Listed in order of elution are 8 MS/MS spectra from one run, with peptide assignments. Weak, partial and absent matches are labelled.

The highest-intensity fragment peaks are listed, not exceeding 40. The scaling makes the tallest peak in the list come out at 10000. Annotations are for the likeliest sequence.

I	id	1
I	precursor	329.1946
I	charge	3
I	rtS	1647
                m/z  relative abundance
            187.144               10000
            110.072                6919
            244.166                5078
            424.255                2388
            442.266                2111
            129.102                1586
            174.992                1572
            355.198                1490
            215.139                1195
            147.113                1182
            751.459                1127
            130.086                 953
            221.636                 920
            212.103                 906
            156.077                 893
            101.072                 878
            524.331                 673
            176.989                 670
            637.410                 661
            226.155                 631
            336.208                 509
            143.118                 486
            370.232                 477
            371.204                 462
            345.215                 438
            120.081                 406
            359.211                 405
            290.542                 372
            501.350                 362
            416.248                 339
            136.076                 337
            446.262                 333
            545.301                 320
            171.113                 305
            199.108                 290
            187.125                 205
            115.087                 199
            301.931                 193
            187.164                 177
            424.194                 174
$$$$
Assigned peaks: 156.077 y1 +H, 524.331 y4 +VRL, 637.410 y5 +I, 751.459 y6 +N, 359.211 b6 2+, 416.248 y7-NH3 2+, 424.255 int(PNIV), 110.072 imm(H)
Likeliest peptide: HPNIVRLH (favoured, 80%)

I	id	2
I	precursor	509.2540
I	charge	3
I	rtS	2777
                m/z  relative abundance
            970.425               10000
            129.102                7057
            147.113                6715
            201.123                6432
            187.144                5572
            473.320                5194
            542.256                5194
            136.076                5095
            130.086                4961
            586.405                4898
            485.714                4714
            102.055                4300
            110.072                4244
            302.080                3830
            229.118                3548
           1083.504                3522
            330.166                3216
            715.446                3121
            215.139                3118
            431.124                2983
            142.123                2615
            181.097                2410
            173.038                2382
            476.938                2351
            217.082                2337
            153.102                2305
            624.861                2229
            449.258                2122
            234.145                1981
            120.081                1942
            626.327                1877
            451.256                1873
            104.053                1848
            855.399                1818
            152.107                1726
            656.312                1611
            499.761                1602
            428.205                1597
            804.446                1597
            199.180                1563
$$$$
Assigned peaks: 147.113 y1 +K, 626.327 y5, 855.399 y7 +ND, 428.205 y7 2+, 970.425 y8 +N(deam), 485.714 y8 2+, 1083.504 y9 +I, 542.256 y9 2+, 656.312 y11 2+ +DI, 215.139 b2 +LT, 330.166 b3 +D, 129.102 y1-H2O, 130.086 y1-NH3, 187.144 a2, 201.123 int(DI-CO), 217.082 int(TD), 229.118 int(DI), 102.055 imm(E), 110.072 imm(H)
Likeliest peptide: LTDIIN(deam)NDHENVK (secure, 98%)
Monoisotopic mass: 1524.7420 Da | Share of listed intensity explained: 60% | Protein: Glycerol-3-phosphate dehydrogenase 1-like protein (Gpd1l, Q3ULJ0) | Protein's organism: Mus musculus

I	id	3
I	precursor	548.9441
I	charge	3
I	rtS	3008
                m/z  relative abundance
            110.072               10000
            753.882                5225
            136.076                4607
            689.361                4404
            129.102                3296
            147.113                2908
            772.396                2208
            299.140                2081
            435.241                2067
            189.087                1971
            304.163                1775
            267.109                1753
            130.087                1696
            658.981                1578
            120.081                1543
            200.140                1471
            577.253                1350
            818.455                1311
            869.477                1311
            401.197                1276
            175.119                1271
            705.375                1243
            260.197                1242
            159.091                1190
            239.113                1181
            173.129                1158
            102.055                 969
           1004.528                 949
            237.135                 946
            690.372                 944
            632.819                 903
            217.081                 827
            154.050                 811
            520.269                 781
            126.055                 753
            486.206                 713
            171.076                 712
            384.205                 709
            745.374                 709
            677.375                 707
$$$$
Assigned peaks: 175.119 y1 +R, 304.163 y2 +E, 632.819 y10 2+, 689.361 y11 2+ +I, 753.882 y12 2+ +E, 267.109 b2 +HE, 745.374 y12-NH3 2+, 239.113 a2, 102.055 imm(E), 110.072 imm(H), 120.081 imm(F)
Likeliest peptide: HEIENLRAFTEER selected as M+1 (probable, 85%)
Monoisotopic mass: 1642.8063 Da | Share of listed intensity explained: 41% | Protein: Inverted formin-2 (Inf2, Q0GNC1) | Protein's organism: Mus musculus

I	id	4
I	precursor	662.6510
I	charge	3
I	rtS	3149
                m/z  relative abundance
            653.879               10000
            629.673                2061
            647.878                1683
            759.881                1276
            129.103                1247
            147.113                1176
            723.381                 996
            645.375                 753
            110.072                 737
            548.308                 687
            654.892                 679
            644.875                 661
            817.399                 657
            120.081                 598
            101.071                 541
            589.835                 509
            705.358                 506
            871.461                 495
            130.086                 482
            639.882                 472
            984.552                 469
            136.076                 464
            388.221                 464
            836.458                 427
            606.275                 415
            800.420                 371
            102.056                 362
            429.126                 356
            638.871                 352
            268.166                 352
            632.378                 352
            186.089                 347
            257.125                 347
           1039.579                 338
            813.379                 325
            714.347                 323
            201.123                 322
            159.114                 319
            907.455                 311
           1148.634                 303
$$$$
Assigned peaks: 147.113 y1 +K, 388.221 y4 +PGS, 723.381 y7 +PHT, 836.458 y8 +L, 129.103 y1-H2O, 130.086 y1-NH3, 705.358 y7-H2O, 429.126 b4-H2O, 102.056 a1, 101.071 imm(Q), 110.072 imm(H)
Likeliest peptide: EDSDIQM(ox)GSAVLPHTPGSK selected as M+1 (uncertain, 60%)

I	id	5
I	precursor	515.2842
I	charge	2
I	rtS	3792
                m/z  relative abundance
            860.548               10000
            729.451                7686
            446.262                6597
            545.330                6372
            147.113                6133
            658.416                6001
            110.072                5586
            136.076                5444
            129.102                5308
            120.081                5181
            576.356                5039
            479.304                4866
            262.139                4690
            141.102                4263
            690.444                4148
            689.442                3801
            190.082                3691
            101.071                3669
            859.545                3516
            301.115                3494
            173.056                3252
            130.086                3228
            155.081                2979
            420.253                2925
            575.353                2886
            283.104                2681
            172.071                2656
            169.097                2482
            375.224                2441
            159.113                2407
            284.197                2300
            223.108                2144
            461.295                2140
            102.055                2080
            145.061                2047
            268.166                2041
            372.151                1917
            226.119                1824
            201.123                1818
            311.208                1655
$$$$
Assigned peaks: 147.113 y1 +K, 262.139 y2 +D, 375.224 y3 +L, 446.262 y4 +A, 545.330 y5 +V, 658.416 y6 +L, 729.451 y7 +A, 173.056 b2 +N(deam)G, 301.115 b3 +Q, 372.151 b4 +A, 129.102 y1-H2O, 130.086 y1-NH3, 420.253 y8-H2O 2+, 283.104 b3-H2O, 145.061 a2, 284.197 int(ALV), 101.071 imm(Q)
Likeliest peptide: N(deam)GQALVALDK (secure, 98%)
Monoisotopic mass: 1028.5502 Da | Share of listed intensity explained: 46% | Protein: Actin-binding LIM protein 2 (Ablim2, Q8BL65) | Protein's organism: Mus musculus

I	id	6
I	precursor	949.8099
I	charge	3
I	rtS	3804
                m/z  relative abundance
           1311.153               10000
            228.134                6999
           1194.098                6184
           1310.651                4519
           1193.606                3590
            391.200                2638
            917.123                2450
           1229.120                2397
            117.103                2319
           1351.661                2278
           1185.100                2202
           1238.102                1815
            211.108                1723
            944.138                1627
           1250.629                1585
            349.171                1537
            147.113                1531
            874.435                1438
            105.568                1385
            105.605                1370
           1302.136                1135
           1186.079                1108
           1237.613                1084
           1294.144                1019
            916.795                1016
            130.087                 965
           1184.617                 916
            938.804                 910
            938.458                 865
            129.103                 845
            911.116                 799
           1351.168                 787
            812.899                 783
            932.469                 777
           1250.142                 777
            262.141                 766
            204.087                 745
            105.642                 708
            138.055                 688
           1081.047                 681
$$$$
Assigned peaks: 147.113 y1 +K, 262.141 y2 +D, 349.171 y3 +S, 812.899 y14 2+, 1193.606 y21 2+, 1229.120 y22 2+ +A, 1310.651 y23 2+ +Y, 916.795 y24 3+ +Q, 228.134 b2 +VQ, 391.200 b3 +Y, 1184.617 b21 2+, 1250.142 b22 2+ +M, 1351.168 b24 2+ +SD, 129.103 y1-H2O, 130.087 y1-NH3, 1185.100 y21-NH3 2+, 1302.136 y23-NH3 2+, 211.108 b2-NH3, 944.138 prec-NH3 3+, 917.123 y24 3+ M+1, 1194.098 y21 2+ M+1, 1311.153 y23 2+ M+1, 1351.661 b24 2+ M+1
Likeliest peptide: VQYAPERPGPQPTAETTRQFLMSDK (probable, 90%)
Monoisotopic mass: 2846.4021 Da | Share of listed intensity explained: 75% | Protein: Beta-arrestin-1 (Arrb1, Q8BWG8) | Protein's organism: Mus musculus

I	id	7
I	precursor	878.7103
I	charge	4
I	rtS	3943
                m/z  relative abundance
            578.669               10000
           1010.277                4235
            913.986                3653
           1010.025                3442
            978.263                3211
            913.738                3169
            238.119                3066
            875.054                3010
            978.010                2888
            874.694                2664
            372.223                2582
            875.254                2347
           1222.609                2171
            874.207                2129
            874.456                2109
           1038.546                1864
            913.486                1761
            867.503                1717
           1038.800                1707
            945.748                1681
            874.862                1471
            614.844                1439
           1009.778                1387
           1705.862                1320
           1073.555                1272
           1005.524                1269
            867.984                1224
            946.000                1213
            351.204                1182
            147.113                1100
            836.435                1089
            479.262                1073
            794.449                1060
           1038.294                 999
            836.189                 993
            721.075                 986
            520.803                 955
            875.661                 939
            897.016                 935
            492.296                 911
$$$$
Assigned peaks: none
Likeliest peptide: no reliable match

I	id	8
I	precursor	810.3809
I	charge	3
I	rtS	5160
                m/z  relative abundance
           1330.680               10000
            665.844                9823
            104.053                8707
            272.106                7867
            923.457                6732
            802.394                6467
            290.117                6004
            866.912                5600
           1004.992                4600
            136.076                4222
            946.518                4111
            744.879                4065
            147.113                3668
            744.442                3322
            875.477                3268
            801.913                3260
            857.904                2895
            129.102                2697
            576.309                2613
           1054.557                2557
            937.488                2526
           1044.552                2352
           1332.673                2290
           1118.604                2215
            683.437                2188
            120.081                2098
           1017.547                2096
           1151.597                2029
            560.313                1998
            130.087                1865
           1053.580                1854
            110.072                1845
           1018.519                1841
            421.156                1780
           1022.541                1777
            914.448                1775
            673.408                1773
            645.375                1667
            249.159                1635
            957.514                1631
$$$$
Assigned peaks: 147.113 y1 +K, 560.313 y5, 673.408 y6 +L, 744.442 y7 +A, 875.477 y8 +M, 946.518 y9 +A, 1017.547 y10 +A, 1118.604 y11 +T, 1330.680 y13 +PD, 665.844 y13 2+, 744.879 y15 2+ +GT, 802.394 y16 2+ +N(deam), 866.912 y17 2+ +E, 923.457 y18 2+ +L, 1004.992 y19 2+ +Y, 290.117 b3 +ASM, 421.156 b4 +M, 129.102 y1-H2O, 130.087 y1-NH3, 857.904 y17-H2O 2+, 914.448 y18-H2O 2+, 272.106 b3-H2O, 104.053 imm(M), 136.076 imm(Y)
Likeliest peptide: ASMMYLEN(deam)GTPDTAAMALERAGK (secure, 99%)
Monoisotopic mass: 2428.1073 Da | Share of listed intensity explained: 76% | Protein: Gamma-soluble NSF attachment protein (Napg, Q9CWZ7) | Protein's organism: Mus musculus

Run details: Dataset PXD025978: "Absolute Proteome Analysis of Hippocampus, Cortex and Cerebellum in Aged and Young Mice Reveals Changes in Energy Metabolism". Sample origin: Mus musculus. Brain regions lysed in SDS; MED FASP digestion with LysC then trypsin without cysteine alkylation; LC-MS/MS on Q Exactive HF; MaxQuant analysis with total protein approach quantification. Sample conditions: strain: C57BL/10J; extract: SDS lysate, MED FASP LysC and trypsin digest. Peptides were produced with trypsin as the protease. Acquisition: HCD on Q Exactive HF.